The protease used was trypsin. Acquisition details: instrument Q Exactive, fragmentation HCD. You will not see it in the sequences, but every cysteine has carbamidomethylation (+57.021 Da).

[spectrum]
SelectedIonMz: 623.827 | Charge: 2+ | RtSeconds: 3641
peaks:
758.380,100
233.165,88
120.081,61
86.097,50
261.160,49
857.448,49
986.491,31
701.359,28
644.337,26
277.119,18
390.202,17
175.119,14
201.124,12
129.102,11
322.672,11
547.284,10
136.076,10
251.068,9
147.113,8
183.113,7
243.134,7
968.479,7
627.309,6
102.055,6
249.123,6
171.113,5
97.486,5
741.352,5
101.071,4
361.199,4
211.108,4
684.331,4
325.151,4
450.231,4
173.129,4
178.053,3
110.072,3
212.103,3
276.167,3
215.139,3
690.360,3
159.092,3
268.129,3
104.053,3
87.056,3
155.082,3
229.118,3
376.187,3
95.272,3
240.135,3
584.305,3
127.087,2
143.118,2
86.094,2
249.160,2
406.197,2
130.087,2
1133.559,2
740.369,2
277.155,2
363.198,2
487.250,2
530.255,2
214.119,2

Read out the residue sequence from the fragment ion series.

The 2+ precursor at m/z 623.827 corresponds to a neutral mass of 1245.639 Da.

y series from the C-terminal end, starting value H2O + H+ (19.018):
y1 175.119: +156.101 = R
y2 276.167: +101.048 = T
y3 363.198: +87.031 = S
y4 450.231: +87.033 = S
y5 547.284: +97.053 = P
y6 644.337: +97.053 = P
y7 701.359: +57.022 = G
y8 758.380: +57.021 = G
y9 857.448: +99.068 = V
y10 986.491: +129.043 = E
y11 1133.559: +147.068 = F
From the final y ion to the whole peptide (MH+): 113.09 = L/I

b ladder (N-terminus first), start = proton (1.007):
b2 261.160: +260.153 = a gap consistent with F + L/I
b3 390.202: +129.042 = E

For the matched peptide, LFEVGGPPSSTR, the calculated mass is 1245.635 Da. The mass differences alone cannot distinguish L from I.

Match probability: 99%
Fragment assignments:
175.119 → y1+
276.167 → y2+
363.198 → y3+
450.231 → y4+
547.284 → y5+
644.337 → y6+
322.672 → y6++
701.359 → y7+
758.380 → y8+
857.448 → y9+
986.491 → y10+
1133.559 → y11+
261.160 → b2+
390.202 → b3+
530.255 → y5-NH3+
627.309 → y6-NH3+
684.331 → y7-NH3+
740.369 → y8-H2O+
741.352 → y8-NH3+
968.479 → y10-H2O+
233.165 → a2+
127.087 → internal-GP-CO
155.082 → internal-GP
201.124 → internal-EV-CO
211.108 → internal-EV-H2O
212.103 → internal-GGP
214.119 → internal-VGG
229.118 → internal-EV
249.123 → internal-FE-CO
277.119 → internal-FE
376.187 → internal-FEV
86.097 → immonium L/I
102.055 → immonium E
120.081 → immonium F